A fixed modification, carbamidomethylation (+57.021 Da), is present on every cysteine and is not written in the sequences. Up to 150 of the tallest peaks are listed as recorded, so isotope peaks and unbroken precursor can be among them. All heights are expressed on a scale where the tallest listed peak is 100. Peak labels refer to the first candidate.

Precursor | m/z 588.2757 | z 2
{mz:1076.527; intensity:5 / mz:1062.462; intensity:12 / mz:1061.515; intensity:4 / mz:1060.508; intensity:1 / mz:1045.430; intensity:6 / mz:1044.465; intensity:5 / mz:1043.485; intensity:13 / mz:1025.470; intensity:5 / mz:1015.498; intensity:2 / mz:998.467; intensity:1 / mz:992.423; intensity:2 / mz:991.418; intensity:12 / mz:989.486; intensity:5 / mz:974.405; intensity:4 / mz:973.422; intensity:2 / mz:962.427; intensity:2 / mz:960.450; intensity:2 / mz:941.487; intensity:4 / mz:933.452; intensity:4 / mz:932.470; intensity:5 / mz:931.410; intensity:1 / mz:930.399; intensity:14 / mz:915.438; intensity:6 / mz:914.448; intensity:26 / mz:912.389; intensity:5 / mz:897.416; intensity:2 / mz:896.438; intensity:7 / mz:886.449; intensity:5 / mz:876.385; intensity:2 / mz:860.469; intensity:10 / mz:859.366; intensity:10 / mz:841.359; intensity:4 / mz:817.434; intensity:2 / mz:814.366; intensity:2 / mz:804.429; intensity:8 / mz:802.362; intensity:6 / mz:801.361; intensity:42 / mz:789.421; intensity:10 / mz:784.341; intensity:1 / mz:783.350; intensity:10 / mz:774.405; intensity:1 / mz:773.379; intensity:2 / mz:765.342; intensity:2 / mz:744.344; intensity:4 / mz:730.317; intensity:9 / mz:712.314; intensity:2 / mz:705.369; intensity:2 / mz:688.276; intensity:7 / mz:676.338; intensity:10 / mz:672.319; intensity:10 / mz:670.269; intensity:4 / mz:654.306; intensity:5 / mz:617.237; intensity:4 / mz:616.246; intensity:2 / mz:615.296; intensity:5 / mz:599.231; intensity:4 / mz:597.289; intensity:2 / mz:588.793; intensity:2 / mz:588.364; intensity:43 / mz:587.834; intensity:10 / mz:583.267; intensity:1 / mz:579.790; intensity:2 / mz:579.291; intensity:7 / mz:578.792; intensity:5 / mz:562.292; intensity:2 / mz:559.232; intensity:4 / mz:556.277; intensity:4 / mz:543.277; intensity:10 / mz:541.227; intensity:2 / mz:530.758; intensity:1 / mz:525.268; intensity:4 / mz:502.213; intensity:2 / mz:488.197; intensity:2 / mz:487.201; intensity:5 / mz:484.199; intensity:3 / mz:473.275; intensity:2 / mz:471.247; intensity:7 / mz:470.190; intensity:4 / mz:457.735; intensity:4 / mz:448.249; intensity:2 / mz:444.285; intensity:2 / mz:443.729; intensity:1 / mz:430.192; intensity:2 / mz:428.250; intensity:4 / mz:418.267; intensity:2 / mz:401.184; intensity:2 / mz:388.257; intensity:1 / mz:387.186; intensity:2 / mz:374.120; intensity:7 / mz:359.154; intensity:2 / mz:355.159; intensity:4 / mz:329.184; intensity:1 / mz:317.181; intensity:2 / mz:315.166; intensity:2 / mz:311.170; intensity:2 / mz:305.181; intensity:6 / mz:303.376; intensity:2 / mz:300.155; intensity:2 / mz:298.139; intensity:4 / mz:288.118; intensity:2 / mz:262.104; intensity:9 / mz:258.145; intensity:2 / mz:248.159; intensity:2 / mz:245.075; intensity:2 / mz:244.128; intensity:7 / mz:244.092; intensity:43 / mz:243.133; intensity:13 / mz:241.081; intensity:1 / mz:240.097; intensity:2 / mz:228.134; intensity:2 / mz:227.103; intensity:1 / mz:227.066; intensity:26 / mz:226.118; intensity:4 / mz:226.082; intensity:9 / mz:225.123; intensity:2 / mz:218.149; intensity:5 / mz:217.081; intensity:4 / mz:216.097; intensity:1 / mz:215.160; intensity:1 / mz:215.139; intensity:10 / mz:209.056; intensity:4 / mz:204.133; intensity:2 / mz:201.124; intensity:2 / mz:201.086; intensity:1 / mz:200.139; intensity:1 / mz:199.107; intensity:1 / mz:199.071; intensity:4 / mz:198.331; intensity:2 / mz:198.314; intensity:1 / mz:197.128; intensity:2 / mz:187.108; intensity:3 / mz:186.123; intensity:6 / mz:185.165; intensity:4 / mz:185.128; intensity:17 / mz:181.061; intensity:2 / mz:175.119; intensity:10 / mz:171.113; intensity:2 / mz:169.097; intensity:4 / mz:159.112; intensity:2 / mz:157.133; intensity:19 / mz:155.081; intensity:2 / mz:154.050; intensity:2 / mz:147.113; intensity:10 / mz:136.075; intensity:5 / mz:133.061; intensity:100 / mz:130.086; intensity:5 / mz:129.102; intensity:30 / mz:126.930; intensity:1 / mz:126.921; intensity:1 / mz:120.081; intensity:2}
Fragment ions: 133.06 = y1 +N, 262.10 = y2 +E, 991.42 = y8, 1062.46 = y9 +A, 185.13 = b2 +IA, 300.16 = b3 +D, 428.25 = b4 +K, 543.28 = b5 +D, 672.32 = b6 +E, 801.36 = b7 +E, 401.18 = b7++, 914.45 = b8 +L, 1043.49 = b9 +E, 244.09 = y2-H2O, 245.08 = y2-NH3, 487.20 = y4-NH3, 616.25 = y5-NH3, 859.37 = y7-NH3, 1045.43 = y9-NH3, 525.27 = b5-H2O, 654.31 = b6-H2O, 783.35 = b7-H2O, 784.34 = b7-NH3, 896.44 = b8-H2O, 897.42 = b8-NH3, 1025.47 = b9-H2O, 157.13 = a2, 886.45 = a8, 1015.50 = a9, 215.14 = EL-CO internal, 225.12 = EL-H2O internal, 243.13 = EL internal, 244.13 = DK internal, 315.17 = ADK internal, 359.15 = DKD internal, 374.12 = DEE internal, 430.19 = ADKD internal, 488.20 = DKDE internal, 502.21 = KDEE internal, 802.36 = b7 13C, 992.42 = y8 13C
Hits:
- IADKDEELEN | 99%
Modified residues: none
Chemical formula: C48H78N12O22
Theoretical neutral mass: 1174.5354 Da
Precursor error: +1.3 ppm
Intensity explained: 48%
From protein: Myosin heavy chain, striated muscle (AWC38_SpisGene5058, A0A2B4SM05)
Observed mass: 1174.537 Da

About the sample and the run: Proteins were subjected to digestion with trypsin. Fragment ions were generated by HCD.